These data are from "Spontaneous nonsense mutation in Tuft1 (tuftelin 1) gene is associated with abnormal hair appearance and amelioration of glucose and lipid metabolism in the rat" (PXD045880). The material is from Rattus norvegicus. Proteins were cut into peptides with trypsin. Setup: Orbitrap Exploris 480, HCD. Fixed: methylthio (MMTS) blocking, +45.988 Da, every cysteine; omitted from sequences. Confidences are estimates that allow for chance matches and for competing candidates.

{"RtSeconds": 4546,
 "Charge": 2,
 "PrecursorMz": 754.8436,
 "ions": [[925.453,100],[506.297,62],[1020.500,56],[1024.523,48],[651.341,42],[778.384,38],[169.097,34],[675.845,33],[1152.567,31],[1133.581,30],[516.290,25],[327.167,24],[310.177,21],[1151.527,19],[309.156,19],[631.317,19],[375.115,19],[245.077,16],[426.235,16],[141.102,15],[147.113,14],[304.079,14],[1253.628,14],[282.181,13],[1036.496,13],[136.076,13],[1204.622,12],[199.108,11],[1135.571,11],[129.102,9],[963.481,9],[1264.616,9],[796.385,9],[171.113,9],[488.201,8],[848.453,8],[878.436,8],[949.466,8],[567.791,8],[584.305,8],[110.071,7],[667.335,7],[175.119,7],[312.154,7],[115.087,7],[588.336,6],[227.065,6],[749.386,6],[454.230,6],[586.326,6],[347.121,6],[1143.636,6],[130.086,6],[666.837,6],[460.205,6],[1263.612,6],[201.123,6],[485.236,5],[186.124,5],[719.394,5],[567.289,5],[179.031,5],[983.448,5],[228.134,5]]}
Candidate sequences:
1. EDIDSAEYYLYK - 90%
Modified residues: none; Molecular formula: C69H97N13O25; Matched intensity: 15%; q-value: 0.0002; Precursor neutral mass: 1507.673 Da; Residues the ladder does not order: E1-D2, Y9-L10
Assigned peaks:
- 129.102: y1-H2O
- 130.086: y1-NH3
- 136.076: immonium Y
- 147.113: y1
- 227.065: b2-H2O
- 245.077: b2
- 310.177: y2
- 586.326: y4
- 749.386: y5
- 878.436: y6
- 949.466: y7
- 1036.496: y8
- 1151.527: y9
- 1264.616: y10